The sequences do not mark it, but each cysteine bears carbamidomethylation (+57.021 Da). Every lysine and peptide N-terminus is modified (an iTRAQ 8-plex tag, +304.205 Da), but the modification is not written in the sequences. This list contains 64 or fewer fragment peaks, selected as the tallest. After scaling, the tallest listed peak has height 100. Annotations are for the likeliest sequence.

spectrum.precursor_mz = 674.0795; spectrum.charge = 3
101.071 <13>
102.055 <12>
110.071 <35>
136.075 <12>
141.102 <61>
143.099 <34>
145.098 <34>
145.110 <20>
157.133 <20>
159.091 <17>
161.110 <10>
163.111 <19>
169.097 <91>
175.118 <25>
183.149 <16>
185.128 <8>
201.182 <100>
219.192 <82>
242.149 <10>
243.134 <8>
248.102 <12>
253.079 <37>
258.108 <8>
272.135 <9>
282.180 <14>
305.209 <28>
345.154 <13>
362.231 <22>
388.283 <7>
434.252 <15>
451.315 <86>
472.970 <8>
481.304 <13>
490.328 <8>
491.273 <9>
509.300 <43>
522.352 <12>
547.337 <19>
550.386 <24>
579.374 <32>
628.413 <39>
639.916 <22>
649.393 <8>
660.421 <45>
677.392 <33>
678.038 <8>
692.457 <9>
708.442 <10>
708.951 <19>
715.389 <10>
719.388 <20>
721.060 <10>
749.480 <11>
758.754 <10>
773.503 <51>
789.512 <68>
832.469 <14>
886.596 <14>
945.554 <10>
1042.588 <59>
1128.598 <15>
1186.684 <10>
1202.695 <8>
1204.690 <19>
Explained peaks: 101.071 = Imm-Q, 102.055 = Imm-E, 305.209 = intact tag, 434.252 = b1, 451.315 = y1, 547.337 = b2, 550.386 = y2, 660.421 = b3, 749.480 = y4, 773.503 = b4, 886.596 = b5
Proposed peptide: EILILQEQAQVK (confident, 99%)
PTMs: only the fixed ones; Formula: C77[13C]14H158N22[15N]2O26; Error: -1.1 ppm; Share of listed intensity explained: 20%; Cleavages seen: 8 of 11; From protein: Putative nesprin-1 (C7M84_011601, A0A3R7M8Q6); Organism: Penaeus vannamei; Measured neutral mass: 2019.217 Da
Probably mixed in: GELDLLINR (2+, m/z 673.90): 175.118 = y1, 491.273 = b2, 628.413 = y5, 719.388 = b4, 832.469 = b5, 945.554 = b6

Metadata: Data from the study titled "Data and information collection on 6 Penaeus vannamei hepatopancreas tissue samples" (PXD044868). In terms of species, the sample is from Penaeus vannamei. Experimental condition: material: hepatopancreas; treatment: white spot syndrome virus infection; time: 12 h post infection. The protease used was trypsin. The mass spectrometer was Q Exactive HF.